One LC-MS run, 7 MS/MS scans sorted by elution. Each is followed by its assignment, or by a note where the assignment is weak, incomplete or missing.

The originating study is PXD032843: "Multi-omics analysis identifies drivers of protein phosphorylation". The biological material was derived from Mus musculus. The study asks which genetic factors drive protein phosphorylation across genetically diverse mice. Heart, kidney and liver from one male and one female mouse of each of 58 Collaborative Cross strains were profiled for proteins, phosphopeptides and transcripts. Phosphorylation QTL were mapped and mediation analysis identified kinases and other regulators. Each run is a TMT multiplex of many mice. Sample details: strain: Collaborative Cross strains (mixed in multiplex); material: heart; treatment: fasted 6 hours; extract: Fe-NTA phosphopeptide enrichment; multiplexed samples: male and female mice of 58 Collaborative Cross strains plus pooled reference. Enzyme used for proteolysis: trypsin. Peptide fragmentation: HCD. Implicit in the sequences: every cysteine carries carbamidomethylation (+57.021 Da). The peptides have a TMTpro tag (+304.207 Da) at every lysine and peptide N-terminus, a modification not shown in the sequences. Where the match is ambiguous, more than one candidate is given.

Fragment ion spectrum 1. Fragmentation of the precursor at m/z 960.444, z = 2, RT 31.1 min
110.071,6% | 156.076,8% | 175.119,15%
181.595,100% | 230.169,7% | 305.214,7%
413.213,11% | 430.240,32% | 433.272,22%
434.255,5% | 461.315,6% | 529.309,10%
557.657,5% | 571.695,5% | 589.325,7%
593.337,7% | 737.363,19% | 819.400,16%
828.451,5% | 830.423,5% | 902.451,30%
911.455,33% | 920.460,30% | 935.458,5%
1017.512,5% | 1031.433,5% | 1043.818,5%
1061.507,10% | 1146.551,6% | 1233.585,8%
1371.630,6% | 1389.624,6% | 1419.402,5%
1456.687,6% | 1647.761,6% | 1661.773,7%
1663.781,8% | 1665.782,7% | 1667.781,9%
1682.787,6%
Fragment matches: 175.119 -> y1, 305.214 -> cleaved tag, 413.213 -> y4-NH3, 430.240 -> y4, 433.272 -> b1, 529.309 -> y5, 589.325 -> b3-H3PO4, 911.455 -> prec-H3PO4^2, 1017.512 -> y9, 1031.433 -> b6, 1146.551 -> y10, 1233.585 -> y11
Best candidate: QSS[+79.9663]SEQCSIVPSAR
How sure: likely
Competing matches: QS[+79.9663]SSEQCSIVPSAR [long shot]
Source protein: TBC1 domain family member 4 (Tbc1d4, Q8BYJ6)
Precursor neutral mass: 1918.873 Da

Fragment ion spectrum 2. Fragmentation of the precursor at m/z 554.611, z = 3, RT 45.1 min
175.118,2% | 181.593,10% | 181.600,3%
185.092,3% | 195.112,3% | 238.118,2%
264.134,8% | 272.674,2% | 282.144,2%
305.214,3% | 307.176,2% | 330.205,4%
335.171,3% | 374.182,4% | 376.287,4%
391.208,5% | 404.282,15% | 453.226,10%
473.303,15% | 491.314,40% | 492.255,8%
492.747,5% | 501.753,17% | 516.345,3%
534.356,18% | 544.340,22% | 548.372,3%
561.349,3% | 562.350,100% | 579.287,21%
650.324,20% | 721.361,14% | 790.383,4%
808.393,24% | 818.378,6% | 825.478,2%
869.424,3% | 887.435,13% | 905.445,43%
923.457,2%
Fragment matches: 175.118 -> y1, 185.092 -> internal PS, 195.112 -> internal PP, 264.134 -> internal PPS-H2O, 282.144 -> internal PPS, 305.214 -> cleaved tag, 376.287 -> a1, 391.208 -> y3-H3PO4, 404.282 -> b1, 453.226 -> y9-H3PO4^2, 473.303 -> b2-H2O, 491.314 -> b2, 492.255 -> y4-H3PO4, 501.753 -> y10-H3PO4^2, 534.356 -> a3, 544.340 -> b3-H2O, 562.350 -> b3, 579.287 -> y5-H3PO4, 650.324 -> y6-H3PO4, 721.361 -> y7-H3PO4, 808.393 -> y8-H3PO4, 825.478 -> b6-H2O, 905.445 -> y9-H3PO4
Best candidate: VSAPPSAASTFS[+79.9663]R
How sure: very likely
Competing matches: VSAPPSAAST[+79.9663]FSR [long shot]
Share of listed intensity explained: 84%
Bonds covered: 4 of 12
Source protein: Synaptopodin (Synpo, Q8CC35)
Precursor neutral mass: 1660.811 Da

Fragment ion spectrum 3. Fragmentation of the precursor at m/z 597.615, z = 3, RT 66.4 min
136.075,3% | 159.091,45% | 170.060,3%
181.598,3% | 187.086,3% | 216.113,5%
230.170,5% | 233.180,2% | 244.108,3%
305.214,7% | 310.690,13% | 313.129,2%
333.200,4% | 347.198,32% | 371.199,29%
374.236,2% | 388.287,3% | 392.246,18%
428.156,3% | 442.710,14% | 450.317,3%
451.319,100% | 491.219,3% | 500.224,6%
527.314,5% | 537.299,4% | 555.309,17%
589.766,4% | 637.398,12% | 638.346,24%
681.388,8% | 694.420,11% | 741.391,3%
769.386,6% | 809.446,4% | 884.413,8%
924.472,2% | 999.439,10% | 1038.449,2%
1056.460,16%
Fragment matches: 136.075 -> imm(Y), 159.091 -> imm(W), 216.113 -> internal GW-CO, 244.108 -> internal GW, 305.214 -> cleaved tag, 310.690 -> y2-NH3^2, 392.246 -> b1, 451.319 -> y1, 527.314 -> a2, 537.299 -> b2-H2O, 555.309 -> b2, 637.398 -> y2, 638.346 -> b3-H3PO4, 694.420 -> y3, 769.386 -> b4-H3PO4, 809.446 -> y4, 884.413 -> b5-H3PO4, 924.472 -> y5, 999.439 -> b6-H3PO4, 1056.460 -> b7-H3PO4
Best candidate: SYT[+79.9663]MDDGWK
How sure: near certain
Share of listed intensity explained: 70%
Bonds covered: 7 of 8
Source protein: LIM domain only 7 (Lmo7, A0AAQ4VMW3)
Precursor neutral mass: 1789.823 Da

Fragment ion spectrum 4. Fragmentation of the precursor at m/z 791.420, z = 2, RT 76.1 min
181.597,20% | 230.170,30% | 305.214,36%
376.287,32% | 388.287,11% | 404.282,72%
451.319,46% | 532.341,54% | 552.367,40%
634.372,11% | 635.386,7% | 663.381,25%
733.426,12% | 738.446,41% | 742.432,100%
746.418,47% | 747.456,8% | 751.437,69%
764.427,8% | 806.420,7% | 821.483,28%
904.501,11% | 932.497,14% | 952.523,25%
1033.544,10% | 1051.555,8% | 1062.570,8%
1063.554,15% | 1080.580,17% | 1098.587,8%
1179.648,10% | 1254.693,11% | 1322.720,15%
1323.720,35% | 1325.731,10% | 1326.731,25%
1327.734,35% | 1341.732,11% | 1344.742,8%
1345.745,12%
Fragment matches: 305.214 -> cleaved tag, 376.287 -> a1, 404.282 -> b1, 451.319 -> y1, 532.341 -> b2, 552.367 -> y2, 635.386 -> a3, 663.381 -> b3, 738.446 -> y3, 742.432 -> prec-H3PO4^2, 746.418 -> b4-H3PO4, 821.483 -> y4-H3PO4, 932.497 -> b5-H3PO4, 952.523 -> y5-H3PO4, 1033.544 -> b6-H3PO4, 1080.580 -> y6-H3PO4
Best candidate: VQMT[+79.9663]WTK
How sure: near certain
Share of listed intensity explained: 60%
Bonds covered: 6 of 6
Source protein: Solute carrier family 12 member 7 (Slc12a7, Q9WVL3)
Precursor neutral mass: 1580.825 Da

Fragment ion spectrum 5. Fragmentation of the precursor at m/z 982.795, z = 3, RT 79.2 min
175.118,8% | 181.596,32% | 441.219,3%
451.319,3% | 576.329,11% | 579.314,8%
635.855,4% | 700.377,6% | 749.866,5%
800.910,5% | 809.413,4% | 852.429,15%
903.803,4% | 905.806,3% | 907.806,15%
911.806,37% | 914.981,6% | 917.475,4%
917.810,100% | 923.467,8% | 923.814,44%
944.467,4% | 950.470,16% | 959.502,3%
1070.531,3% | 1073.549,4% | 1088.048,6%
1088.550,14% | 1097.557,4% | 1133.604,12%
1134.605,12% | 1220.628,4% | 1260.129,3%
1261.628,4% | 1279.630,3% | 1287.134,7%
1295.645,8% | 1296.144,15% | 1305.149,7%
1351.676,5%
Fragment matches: 175.118 -> y1, 441.219 -> y3, 576.329 -> b3, 852.429 -> y7, 923.467 -> y8, 1133.604 -> y10, 1134.605 -> y10 isotope, 1220.628 -> y11, 1351.676 -> y12
Best candidate: GVDTVSRS[+79.9663]S[+79.9663]LEMSPLAPVTNHER
How sure: long shot
Competing matches: GVDTVS[+79.9663]RS[+79.9663]SLEMSPLAPVTNHER [long shot]; GVDTVS[+79.9663]RSS[+79.9663]LEMSPLAPVTNHER [long shot]; GVDT[+79.9663]VSRS[+79.9663]SLEMSPLAPVTNHER [long shot]
Precursor neutral mass: 2945.363 Da

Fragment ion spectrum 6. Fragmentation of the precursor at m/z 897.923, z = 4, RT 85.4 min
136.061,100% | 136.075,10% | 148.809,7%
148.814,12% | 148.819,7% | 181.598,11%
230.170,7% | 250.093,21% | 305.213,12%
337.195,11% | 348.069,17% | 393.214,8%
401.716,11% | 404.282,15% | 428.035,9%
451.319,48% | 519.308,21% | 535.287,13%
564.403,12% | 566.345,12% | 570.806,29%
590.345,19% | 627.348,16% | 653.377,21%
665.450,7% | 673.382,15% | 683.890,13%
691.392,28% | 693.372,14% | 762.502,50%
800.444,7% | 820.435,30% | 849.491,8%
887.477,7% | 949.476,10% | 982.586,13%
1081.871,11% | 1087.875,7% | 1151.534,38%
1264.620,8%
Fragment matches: 305.213 -> cleaved tag, 393.214 -> b5^2, 451.319 -> y1, 535.287 -> b8^2, 566.345 -> y2, 570.806 -> b9^2, 627.348 -> b10^2, 653.377 -> y3, 683.890 -> b11^2, 800.444 -> y4, 887.477 -> y5
Best candidate: ATNHGVGQAILTSTES[+79.9663]LCCETSSFSDK
How sure: long shot
Competing matches: ATNHGVGQAILTS[+79.9663]TESLCCETSSFSDK [long shot]; ATNHGVGQAILTSTESLCCETS[+79.9663]SFSDK [long shot]; ATNHGVGQAILTSTESLCCET[+79.9663]SSFSDK [long shot]
Precursor neutral mass: 3587.663 Da

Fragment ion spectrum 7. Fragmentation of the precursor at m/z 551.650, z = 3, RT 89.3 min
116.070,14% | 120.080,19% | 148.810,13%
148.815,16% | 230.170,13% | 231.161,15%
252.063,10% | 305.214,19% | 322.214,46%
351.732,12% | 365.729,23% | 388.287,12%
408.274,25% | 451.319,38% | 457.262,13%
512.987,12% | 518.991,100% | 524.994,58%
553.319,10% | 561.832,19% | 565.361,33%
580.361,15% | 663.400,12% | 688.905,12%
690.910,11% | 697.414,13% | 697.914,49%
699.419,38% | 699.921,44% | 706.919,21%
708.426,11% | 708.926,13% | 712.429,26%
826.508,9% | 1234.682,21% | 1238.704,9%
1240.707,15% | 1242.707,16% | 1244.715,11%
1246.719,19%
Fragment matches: 120.080 -> imm(F), 231.161 -> b1^2, 305.214 -> cleaved tag, 322.214 -> b3-H3PO4^2, 365.729 -> b4-H3PO4^2, 451.319 -> y1, 518.991 -> prec-H3PO4^3, 565.361 -> y2, 712.429 -> y3
Best candidate: RLS[+79.9663]SLFNK
How sure: very likely
Share of listed intensity explained: 36%
Bonds covered: 4 of 7
Source protein: Protein phosphatase 1 regulatory subunit 12B (Ppp1r12b, Q8BG95)
Precursor neutral mass: 1651.928 Da